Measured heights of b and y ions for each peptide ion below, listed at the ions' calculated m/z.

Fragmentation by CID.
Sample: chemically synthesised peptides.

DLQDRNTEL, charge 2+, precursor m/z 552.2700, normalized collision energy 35
(229.118,38) <b2>
(261.145,34) <y2>
(357.177,34) <b3>
(362.192,22) <y3>
(374.185,2) <y6++>
(422.201,20) <b7++>
(438.215,183) <y7++>
(472.204,129) <b4>
(476.235,30) <y4>
(486.723,999) <b8++>
(494.757,45) <y8++>
(628.305,49) <b5>
(632.336,20) <y5>
(742.348,42) <b6>
(747.363,146) <y6>
(843.396,181) <b7>
(875.422,95) <y7>
(972.438,203) <b8>

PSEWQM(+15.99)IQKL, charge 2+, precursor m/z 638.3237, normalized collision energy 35
(185.092,34) <b2>
(260.197,472) <y2>
(314.135,190) <b3>
(324.691,7) <y5++>
(388.255,229) <y3>
(500.214,290) <b4>
(501.340,228) <y4>
(546.281,24) <y8++>
(572.776,126) <b9++>
(628.273,333) <b5>
(648.375,199) <y5>
(775.308,297) <b6>
(776.433,371) <y6>
(888.392,500) <b7>
(962.513,374) <y7>
(1016.451,999) <b8>
(1091.555,277) <y8>
(1144.546,40) <b9>
(1178.587,181) <y9>

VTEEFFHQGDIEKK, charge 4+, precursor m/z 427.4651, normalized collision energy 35
(138.108,19) <y2++>
(147.113,9) <y1>
(173.116,69) <y4+++>
(201.123,105) <b2>
(211.459,5) <y5+++>
(230.466,1) <y6+++>
(259.171,122) <y4++>
(273.152,1) <y7+++>
(275.208,42) <y2>
(318.838,7) <y8+++>
(330.166,9) <b3>
(345.195,7) <y6++>
(367.861,8) <y9+++>
(404.250,34) <y3>
(409.224,68) <y7++>
(416.884,45) <y10+++>
(459.898,14) <y11+++>
(477.754,40) <y8++>
(502.912,322) <y12+++>
(509.735,4) <b8++>
(517.334,23) <y4>
(536.595,999) <y13+++>
(538.246,17) <b9++>
(551.288,71) <y9++>
(595.759,41) <b10++>
(606.277,4) <b5>
(624.822,113) <y10++>
(632.361,3) <y5>
(689.344,263) <y11++>
(689.383,263) <y6>
(716.823,6) <b12++>
(753.865,13) <y12++>
(817.441,2) <y7>
(890.404,2) <b7>
(954.500,1) <y8>
(1101.569,2) <y9>
(1190.511,2) <b10>

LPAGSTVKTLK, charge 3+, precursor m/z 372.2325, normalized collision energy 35
(147.113,6) <y1>
(211.144,33) <b2>
(245.173,1) <y4++>
(260.197,1) <y2>
(282.181,3) <b3>
(294.708,2) <y5++>
(339.203,1) <b4>
(345.231,1) <y6++>
(361.245,9) <y3>
(377.727,1) <b8++>
(417.258,16) <y8++>
(428.250,2) <b9++>
(452.777,283) <y9++>
(484.792,8) <b10++>
(489.340,5) <y4>
(501.303,999) <y10++>
(527.282,5) <b6>
(588.408,1) <y5>
(626.351,3) <b7>
(689.456,1) <y6>
(754.446,2) <b8>
(776.488,1) <y7>
(833.509,6) <y8>
(855.493,3) <b9>
(904.546,1) <y9>

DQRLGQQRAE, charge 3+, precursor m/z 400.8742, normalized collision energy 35
(148.060,166) <y1>
(188.103,7) <y3++>
(200.601,40) <b3++>
(219.098,33) <y2>
(244.093,141) <b2>
(252.132,65) <y4++>
(257.143,16) <b4++>
(285.653,94) <b5++>
(316.162,69) <y5++>
(344.672,63) <y6++>
(349.683,127) <b6++>
(375.199,386) <y3>
(400.194,2) <b3>
(401.214,19) <y7++>
(413.712,25) <b7++>
(479.265,999) <y8++>
(491.762,130) <b8++>
(503.257,390) <y4>
(513.278,93) <b4>
(527.281,336) <b9++>
(543.294,119) <y9++>
(570.299,66) <b5>
(631.316,38) <y5>
(688.337,41) <y6>
(698.358,15) <b6>
(801.421,7) <y7>
(826.417,4) <b7>

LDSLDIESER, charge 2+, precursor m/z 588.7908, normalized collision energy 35
(175.119,13) <y1>
(229.118,201) <b2>
(304.162,42) <y2>
(316.150,148) <b3>
(317.164,23) <y5++>
(391.194,281) <y3>
(429.234,85) <b4>
(431.219,55) <y7++>
(474.735,79) <y8++>
(520.236,603) <y4>
(532.249,37) <y9++>
(544.261,212) <b5>
(633.320,422) <y5>
(657.345,179) <b6>
(748.347,999) <y6>
(786.388,108) <b7>
(861.431,170) <y7>
(873.420,16) <b8>
(948.463,640) <y8>
(1002.463,24) <b9>
(1063.490,80) <y9>

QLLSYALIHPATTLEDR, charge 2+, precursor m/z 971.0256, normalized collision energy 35
(290.146,15) <y2>
(355.234,17) <b3>
(419.188,10) <y3>
(442.266,5) <b4>
(520.262,13) <y9++>
(520.300,13) <b9++>
(532.273,15) <y4>
(576.804,1) <y10++>
(604.345,2) <b11++>
(605.329,9) <b5>
(633.320,29) <y5>
(633.346,29) <y11++>
(668.865,18) <y12++>
(676.366,31) <b6>
(705.393,3) <b13++>
(734.368,32) <y6>
(750.396,17) <y13++>
(789.451,65) <b7>
(793.912,61) <y14++>
(805.405,30) <y7>
(826.456,11) <b15++>
(850.454,59) <y15++>
(902.458,779) <y8>
(902.535,779) <b8>
(906.996,18) <y16++>
(1039.517,999) <y9>
(1039.594,999) <b9>
(1136.646,9) <b10>
(1152.601,225) <y10>
(1207.683,13) <b11>
(1265.685,124) <y11>
(1308.731,9) <b12>
(1336.722,96) <y12>
(1409.779,5) <b13>
(1499.785,32) <y13>
(1522.863,6) <b14>
(1586.817,28) <y14>
(1651.905,22) <b15>
(1699.901,10) <y15>
(1766.932,32) <b16>
(1812.985,1) <y16>